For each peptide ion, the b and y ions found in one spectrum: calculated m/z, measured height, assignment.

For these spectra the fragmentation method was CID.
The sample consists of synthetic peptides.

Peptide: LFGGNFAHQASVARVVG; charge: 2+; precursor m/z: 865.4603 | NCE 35
430.2773 4 y4
443.7589 2 y9++
489.2456 2 b5
501.3144 10 y5
512.2883 2 y10++
522.2565 1 b10++
565.7725 3 b11++
600.3828 5 y6
615.3067 2 b12++
621.3411 1 y12++
636.3140 3 b6
650.8253 2 b13++
678.3625 2 y13++
687.4148 16 y7
706.8733 11 y14++
707.3511 15 b7
728.8759 30 b14++
735.3840 34 y15++
758.4519 24 y8
778.4100 27 b15++
808.9182 14 y16++
827.9443 100 b16++
844.4100 16 b8
886.5105 20 y9
972.4686 13 b9
1023.5694 45 y10
1043.5057 8 b10
1094.6066 19 y11
1130.5377 4 b11
1229.6062 7 b12
1241.6749 9 y12
1300.6433 6 b13
1469.7607 4 y15

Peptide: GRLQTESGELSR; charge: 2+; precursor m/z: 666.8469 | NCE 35
214.1299 7 b2
262.1510 5 y2
327.2139 6 b3
343.1850 2 b6++
375.2350 47 y3
455.2725 9 b4
479.7331 2 b9++
503.7436 1 y9++
504.2776 7 y4
536.2751 3 b10++
556.3202 7 b5
560.2856 1 y10++
561.2991 17 y5
579.7911 2 b11++
638.3362 8 y11++
648.3311 100 y6
685.3628 48 b6
772.3948 10 b7
777.3737 30 y7
829.4163 11 b8
878.4214 61 y8
958.4589 97 b9
1006.4800 23 y9
1071.5430 30 b10
1119.5641 46 y10
1158.5750 25 b11

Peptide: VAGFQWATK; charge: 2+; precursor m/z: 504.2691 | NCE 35
147.1128 3 y1
171.1128 20 b2
228.1343 5 b3
248.1605 8 y2
317.1714 1 y5++
319.1976 5 y3
375.2027 7 b4
390.7056 3 y6++
419.2163 9 y7++
454.7349 17 y8++
633.3355 22 y5
689.3406 4 b6
760.3777 6 b7
780.4039 10 y6
837.4254 100 y7
861.4254 7 b8
908.4625 15 y8

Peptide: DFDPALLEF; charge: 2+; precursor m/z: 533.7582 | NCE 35
166.0863 37 y1
263.1026 25 b2
295.1288 24 y2
378.1296 12 b3
408.2129 60 y3
475.1823 11 b4
521.2970 12 y4
546.2195 7 b5
592.3341 2 y5
659.3035 100 b6
689.3868 12 y6
772.3876 67 b7
804.4138 4 y7
901.4302 53 b8

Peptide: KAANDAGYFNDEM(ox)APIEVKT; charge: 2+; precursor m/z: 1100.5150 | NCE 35
347.2289 8 y3
385.2194 3 b4
476.2715 13 y4
500.2463 39 b5
526.7434 2 b10++
571.2834 14 b6
589.3555 4 y5
628.3049 11 b7
686.4083 68 y6
705.3345 1 y12++
722.2959 5 b13++
757.4454 29 y7
786.8661 4 y13++
791.3682 39 b8
806.3408 5 b15++
815.3769 1 y14++
850.8954 4 y15++
862.8829 6 b16++
904.4808 20 y8
927.4042 19 b17++
938.4366 35 b9
965.4304 3 y17++
976.9384 24 b18++
1000.9489 6 y18++
1033.5234 78 y9
1036.4675 13 y19++
1040.9858 22 b19++
1052.4796 27 b10
1148.5504 19 y10
1167.5065 100 b11
1262.5933 37 y11
1296.5491 25 b12
1409.6617 58 y12
1443.5845 28 b13
1514.6216 99 b14
1572.7251 15 y13
1611.6744 5 b15
1629.7465 40 y14
1700.7836 62 y15
1724.7584 28 b16
1815.8105 8 y16
1853.8010 38 b17
1929.8535 6 y17
1952.8695 31 b18

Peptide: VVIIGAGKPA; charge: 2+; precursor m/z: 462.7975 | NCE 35
187.1077 44 y2
199.1441 14 b2
312.2282 12 b3
315.2027 9 y3
363.7291 23 y8++
369.7473 9 b8++
372.2242 14 y4
413.2633 7 y9++
418.2737 100 b9++
425.3122 35 b4
443.2613 12 y5
482.3337 7 b5
500.2827 37 y6
553.3708 16 b6
610.3923 9 b7
613.3668 16 y7
726.4509 26 y8
738.4872 67 b8
835.5400 5 b9

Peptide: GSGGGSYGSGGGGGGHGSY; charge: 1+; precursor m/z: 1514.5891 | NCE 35
463.1936 2 y4
520.2150 2 y5
577.2365 3 y6
634.2579 5 y7
691.2794 10 y8
748.3009 11 y9
805.3223 22 y10
892.3544 15 y11
949.3759 39 y12
995.3813 2 b14
1052.4028 2 b15
1112.4392 22 y13
1189.4617 100 b16
1199.4712 11 y14
1246.4832 36 b17
1256.4927 14 y15
1313.5142 15 y16
1333.5151 52 b18
1370.5356 39 y17
1457.5676 8 y18

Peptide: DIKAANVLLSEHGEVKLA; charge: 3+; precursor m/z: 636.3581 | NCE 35
203.1390 3 y2
331.2340 3 y3
356.7030 1 b7++
357.2133 1 b3
377.2163 4 y7++
413.2451 2 b8++
428.2504 4 b4
430.3024 5 y4
469.7871 2 b9++
485.2536 3 y9++
499.2875 2 b5
513.3031 2 b10++
541.7957 3 y10++
559.3450 3 y5
577.8244 1 b11++
598.3377 100 y11++
613.3304 4 b6
616.3665 6 y6
646.3539 4 b12++
647.8719 2 y12++
674.8646 7 b13++
704.8934 5 y13++
712.3988 5 b7
739.3859 25 b14++
740.4119 11 y14++
753.4254 6 y7
775.9305 45 y15++
788.9201 14 b15++
825.4828 8 b8
839.9780 26 y16++
852.9676 39 b16++
882.4680 2 y8
909.5096 3 b17++
938.5670 2 b9
969.5000 5 y9
1082.5841 3 y10
1154.6416 2 b11
1195.6681 1 y11
1348.7219 1 b13

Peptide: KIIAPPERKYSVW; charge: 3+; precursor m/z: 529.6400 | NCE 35
205.0972 10 y1
242.1863 3 b2
304.1656 1 y2
355.2704 3 b3
419.7321 6 y6++
426.3075 5 b4
517.3295 3 b9++
581.3062 46 y9++
598.8611 3 b10++
616.8248 25 y10++
642.3771 3 b11++
673.3668 99 y11++
682.3559 8 y5
691.9114 28 b12++
729.9088 100 y12++
838.4570 1 y6
1161.6051 3 y9

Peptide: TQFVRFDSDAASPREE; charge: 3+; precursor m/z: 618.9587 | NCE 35
230.1135 13 b2
265.6321 2 y4++
309.1481 5 y5++
344.6667 2 y6++
377.1819 4 b3
380.1852 1 y7++
433.2041 5 y3
447.7271 5 b7++
476.2504 2 b4
481.2147 1 y9++
491.2431 2 b8++
530.2569 45 y4
538.7281 1 y10++
548.7565 18 b9++
584.2751 41 b10++
632.3515 2 b5
663.3097 27 b12++
688.3260 35 y6
690.3129 8 y12++
739.8472 14 y13++
759.3632 7 y7
789.8866 2 b14++
813.3813 100 y14++
854.4079 3 b15++
874.3901 3 y8
894.4468 3 b7
961.4221 3 y9
981.4789 2 b8
1096.5059 3 b9
1167.5430 2 b10
1238.5801 1 b11

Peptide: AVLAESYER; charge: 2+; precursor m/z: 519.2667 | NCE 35
171.1128 20 b2
175.1190 4 y1
284.1969 30 b3
304.1616 6 y2
355.2340 23 b4
434.2140 94 y7++
467.2249 15 y3
484.2766 24 b5
554.2569 37 y4
571.3086 9 b6
683.2995 65 y5
734.3719 3 b7
754.3366 78 y6
863.4146 7 b8
867.4207 100 y7